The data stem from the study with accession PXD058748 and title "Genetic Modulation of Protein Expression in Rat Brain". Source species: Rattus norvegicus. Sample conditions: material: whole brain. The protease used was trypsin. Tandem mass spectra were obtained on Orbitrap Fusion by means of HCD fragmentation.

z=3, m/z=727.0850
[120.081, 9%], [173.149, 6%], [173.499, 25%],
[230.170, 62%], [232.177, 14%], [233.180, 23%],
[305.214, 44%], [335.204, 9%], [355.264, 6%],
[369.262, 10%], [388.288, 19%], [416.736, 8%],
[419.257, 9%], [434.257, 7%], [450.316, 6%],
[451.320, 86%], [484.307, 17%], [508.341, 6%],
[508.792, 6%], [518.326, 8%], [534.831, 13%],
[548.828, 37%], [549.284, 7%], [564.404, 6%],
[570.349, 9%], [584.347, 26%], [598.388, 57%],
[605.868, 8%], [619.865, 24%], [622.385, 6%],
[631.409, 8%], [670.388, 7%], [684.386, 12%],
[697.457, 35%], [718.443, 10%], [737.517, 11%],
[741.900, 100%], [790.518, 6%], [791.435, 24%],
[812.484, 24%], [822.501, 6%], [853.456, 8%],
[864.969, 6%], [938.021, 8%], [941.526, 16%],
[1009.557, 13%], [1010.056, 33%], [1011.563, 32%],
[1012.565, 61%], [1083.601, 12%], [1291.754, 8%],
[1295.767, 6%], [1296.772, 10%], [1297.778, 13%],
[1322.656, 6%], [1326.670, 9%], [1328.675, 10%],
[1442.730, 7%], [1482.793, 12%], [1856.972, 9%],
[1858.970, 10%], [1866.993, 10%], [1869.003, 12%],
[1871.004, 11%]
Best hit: [+304.2071]-K[+304.2071]TEEAAEDVFK[+304.2071]
Posterior probability: 0.99
PTMs: a TMTpro tag on the N-terminus, a TMTpro tag on K1 and a TMTpro tag on K11
Precursor error: -1.0 ppm
Cleavages seen: 9 of 10
Residues whose order the peaks leave open: T2-E3
Assigned peaks:
- imm. F, 120.081
- whole tag, 305.214
- b1++, 369.262
- y1, 451.320
- b3++, 484.307
- b4++, 548.828
- b5++, 584.347
- y2, 598.388
- b6++, 619.865
- b7++, 684.386
- y3, 697.457
- b1, 737.517
- b8++, 741.900
- b9++, 791.435
- y4, 812.484
- b10++, 864.969
- y5, 941.526
- y6, 1012.565
- y7, 1083.601
- y10, 1442.730
- b8, 1482.793